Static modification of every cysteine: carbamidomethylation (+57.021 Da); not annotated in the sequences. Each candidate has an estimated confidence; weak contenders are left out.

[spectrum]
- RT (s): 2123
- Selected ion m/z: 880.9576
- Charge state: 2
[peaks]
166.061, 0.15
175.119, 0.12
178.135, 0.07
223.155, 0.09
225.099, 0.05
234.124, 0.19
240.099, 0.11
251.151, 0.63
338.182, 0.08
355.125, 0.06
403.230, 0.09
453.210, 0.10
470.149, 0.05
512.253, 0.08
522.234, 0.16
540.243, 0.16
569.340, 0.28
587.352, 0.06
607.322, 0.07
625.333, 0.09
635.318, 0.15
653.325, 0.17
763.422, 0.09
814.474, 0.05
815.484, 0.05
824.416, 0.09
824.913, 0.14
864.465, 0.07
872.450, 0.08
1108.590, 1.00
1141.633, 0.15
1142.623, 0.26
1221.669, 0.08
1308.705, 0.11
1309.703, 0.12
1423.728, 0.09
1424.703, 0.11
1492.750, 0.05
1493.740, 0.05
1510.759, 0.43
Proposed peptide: LHSDSLPFTGHPSPLR, very high, 99%
PTMs: none
Formula: C79H121N23O23
Monoisotopic mass: 1759.9006 Da
Matched intensity: 75%
Bonds covered: 10 of 15
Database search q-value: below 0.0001
Measured neutral mass: 1759.901 Da
Peaks accounted for:
* 175.119 = y1
* 223.155 = a2
* 225.099 = internal HS
* 251.151 = b2
* 338.182 = b3
* 453.210 = b4
* 522.234 = b5-18
* 540.243 = b5
* 569.340 = y5
* 625.333 = a6
* 635.318 = b6-18
* 653.325 = b6
* 763.422 = y7
* 824.416 = y15^2+
* 824.913 = y15^2+ M+1
* 864.465 = y8
* 872.450 = precursor-17^2+
* 1108.590 = y10
* 1221.669 = y11
* 1308.705 = y12
* 1309.703 = y12 M+1
* 1423.728 = y13
* 1492.750 = y14-18
* 1493.740 = y14-17
* 1510.759 = y14

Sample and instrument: The digest was prepared with trypsin. Peptide fragmentation: HCD.